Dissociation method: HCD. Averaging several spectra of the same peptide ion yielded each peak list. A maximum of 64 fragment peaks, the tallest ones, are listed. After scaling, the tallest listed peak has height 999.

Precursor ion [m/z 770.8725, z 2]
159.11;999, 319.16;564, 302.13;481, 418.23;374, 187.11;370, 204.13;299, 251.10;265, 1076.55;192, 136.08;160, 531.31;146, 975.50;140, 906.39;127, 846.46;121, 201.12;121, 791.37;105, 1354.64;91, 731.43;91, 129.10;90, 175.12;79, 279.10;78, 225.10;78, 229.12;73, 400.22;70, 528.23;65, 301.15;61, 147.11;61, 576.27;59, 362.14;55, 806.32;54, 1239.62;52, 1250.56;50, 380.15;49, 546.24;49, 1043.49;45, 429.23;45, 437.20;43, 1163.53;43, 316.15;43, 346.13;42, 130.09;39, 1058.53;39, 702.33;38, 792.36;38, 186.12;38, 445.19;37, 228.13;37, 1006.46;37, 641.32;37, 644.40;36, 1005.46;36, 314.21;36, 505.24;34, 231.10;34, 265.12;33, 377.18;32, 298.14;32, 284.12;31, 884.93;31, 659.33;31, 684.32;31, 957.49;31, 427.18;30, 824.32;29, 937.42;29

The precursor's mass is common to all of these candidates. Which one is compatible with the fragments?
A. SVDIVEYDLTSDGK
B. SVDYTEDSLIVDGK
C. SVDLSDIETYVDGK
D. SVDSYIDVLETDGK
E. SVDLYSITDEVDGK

B
How many b and y ions does each candidate match? 7 for A, 14 for B, 8 for C, 7 for D and 8 for E.

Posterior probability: 0.99
Peaks accounted for:
159.11 a2
319.16 y3
302.13 b3
418.23 y4
187.11 b2
204.13 y2
251.10 int(DY-CO)
1076.55 y10
136.08 Y immonium
531.31 y5
975.50 y9
846.46 y8
201.12 int(SL)
1354.64 y12
731.43 y7
129.10 y1-H2O
279.10 int(DY)
400.22 y4-H2O
301.15 y3-H2O
147.11 y1
362.14 int(DYT-H2O)
1239.62 y11
380.15 int(DYT)
429.23 int(DSLI)
316.15 int(DSL)
346.13 int(TED)
130.09 y1-NH3
186.12 y2-H2O
445.19 int(EDSL)
644.40 y6
314.21 int(SLI)
231.10 int(TE)
265.12 int(YT)
298.14 int(DSL-H2O)
284.12 b3-H2O
957.49 y9-H2O